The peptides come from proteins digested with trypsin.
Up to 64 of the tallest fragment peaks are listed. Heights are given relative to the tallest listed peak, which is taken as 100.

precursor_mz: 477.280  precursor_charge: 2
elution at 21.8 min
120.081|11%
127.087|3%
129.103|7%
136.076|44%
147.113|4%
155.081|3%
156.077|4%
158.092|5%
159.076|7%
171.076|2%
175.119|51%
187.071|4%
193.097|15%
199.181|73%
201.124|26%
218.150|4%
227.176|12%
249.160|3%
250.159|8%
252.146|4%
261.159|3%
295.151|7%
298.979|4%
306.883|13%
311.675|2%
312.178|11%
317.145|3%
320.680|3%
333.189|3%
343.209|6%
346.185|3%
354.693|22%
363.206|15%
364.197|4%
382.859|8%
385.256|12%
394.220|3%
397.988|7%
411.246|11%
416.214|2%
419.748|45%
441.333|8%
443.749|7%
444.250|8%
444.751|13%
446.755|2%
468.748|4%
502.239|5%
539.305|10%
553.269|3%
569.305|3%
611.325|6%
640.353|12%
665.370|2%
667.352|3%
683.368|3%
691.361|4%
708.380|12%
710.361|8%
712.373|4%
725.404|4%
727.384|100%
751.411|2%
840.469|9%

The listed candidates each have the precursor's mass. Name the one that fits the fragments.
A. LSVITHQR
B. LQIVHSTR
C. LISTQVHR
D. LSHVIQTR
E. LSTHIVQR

The answer is LISTQVHR, option C. Matched b and y ions by option: 3 for A, 2 for B, 10 for C, 3 for D and 3 for E.

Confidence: 99%
Ions assigned:
- y1, 175.119
- y2, 312.178
- y3, 411.246
- y4, 539.305
- y5, 640.353
- y5++, 320.680
- y6, 727.384
- y6++, 364.197
- y7, 840.469
- b2, 227.176
- y1-NH3, 158.092
- y2-NH3, 295.151
- y3-NH3, 394.220
- y5-H2O++, 311.675
- y6-NH3, 710.361
- a2, 199.181
- int IS, 201.124
- int STQ, 317.145
- int STQV, 416.214